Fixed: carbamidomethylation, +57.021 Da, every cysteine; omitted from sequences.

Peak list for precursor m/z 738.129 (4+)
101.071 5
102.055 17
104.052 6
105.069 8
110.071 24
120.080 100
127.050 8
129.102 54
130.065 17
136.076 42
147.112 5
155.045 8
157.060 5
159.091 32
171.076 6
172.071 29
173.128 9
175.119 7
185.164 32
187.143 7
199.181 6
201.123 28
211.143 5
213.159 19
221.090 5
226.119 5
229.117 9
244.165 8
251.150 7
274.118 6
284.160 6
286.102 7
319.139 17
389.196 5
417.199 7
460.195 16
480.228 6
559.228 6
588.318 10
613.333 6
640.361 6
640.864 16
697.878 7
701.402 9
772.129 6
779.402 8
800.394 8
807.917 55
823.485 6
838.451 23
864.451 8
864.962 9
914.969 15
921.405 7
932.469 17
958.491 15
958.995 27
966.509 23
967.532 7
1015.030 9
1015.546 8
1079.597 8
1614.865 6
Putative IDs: {"GNFWSTDILSTIGYDSIIQHLNNGRK": "99%"}
Explained intensity: 68%
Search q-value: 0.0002
Protein: Proline-serine-threonine phosphatase-interacting protein 2 (Pstpip2, Q99M15)
Protein's organism: Mus musculus
Peaks accounted for:
101.071 immonium Q
110.071 immonium H
120.080 immonium F
129.102 y1-H2O+
136.076 immonium Y
147.112 y1+
155.045 b2-NH3+
159.091 immonium W
172.071 b2+
173.128 LS-CO internal
201.123 LS internal
221.090 GY internal
229.117 DI internal
251.150 HL internal
274.118 WS internal
319.139 b3+
417.199 STDI internal
588.318 y5+
640.361 y11++
697.878 y12++
701.402 y6+
779.402 y13++
807.917 y14++
838.451 y7+
864.451 y15++
914.969 y16++
921.405 b8+
958.491 y17++
958.995 y17++ 13C
966.509 y8+
1015.030 y18++
1079.597 y9+
1614.865 y14+

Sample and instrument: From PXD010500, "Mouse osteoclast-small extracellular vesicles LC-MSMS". In terms of species, the sample is from Mus musculus. Recorded for this sample: strain: RAW264.7; material: small extracellular vesicles from maturing osteoclasts; treatment: RANKL 100 ng/mL and M-CSF 10 ng/mL; medium: alpha-MEM with 10% FBS; extract: 100,000 g pellet, tryptic digest. The peptides result from digestion with trypsin. The mass spectrometer was Q Exactive.